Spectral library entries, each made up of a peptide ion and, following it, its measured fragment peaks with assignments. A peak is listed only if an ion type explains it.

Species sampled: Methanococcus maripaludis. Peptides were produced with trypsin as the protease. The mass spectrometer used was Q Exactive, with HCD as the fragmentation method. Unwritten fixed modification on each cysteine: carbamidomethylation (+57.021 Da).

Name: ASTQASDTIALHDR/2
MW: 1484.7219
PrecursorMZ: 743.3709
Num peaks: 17
159.077 184 b2
175.120 639 y1
242.114 167 b3-H2O
290.147 163 y2
388.182 136 b4
427.206 360 y3
540.290 263 y4
605.302 166 y11-NH3 2+
611.327 584 y5
664.336 122 y12 2+
724.412 236 y6
734.856 154 p-NH3 2+
825.460 396 y7
940.489 282 y8
1027.519 999 y9
1098.557 803 y10
1226.611 102 y11
Est. probability: 0.99

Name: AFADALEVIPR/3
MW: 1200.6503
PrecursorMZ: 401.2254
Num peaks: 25
84.045 256 imm. E-H2O
86.097 958 imm. L/I
102.056 355 imm. E
120.081 999 imm. F
158.093 72 y1-NH3
159.077 100 AD-CO internal
175.120 497 y1
185.129 111 AL internal
187.072 100 AD internal
191.118 518 a2
219.113 241 b2
243.134 69 LE internal
255.146 347 y2-NH3
258.109 239 ADA internal
272.172 815 y2
290.151 91 b3
334.141 209 FAD internal
385.256 487 y3
405.178 186 b4
448.220 81 a5
476.216 125 b5
483.279 153 y9-H2O 2+
484.325 741 y4
595.356 188 y5-H2O
613.368 477 y5
Est. probability: 0.99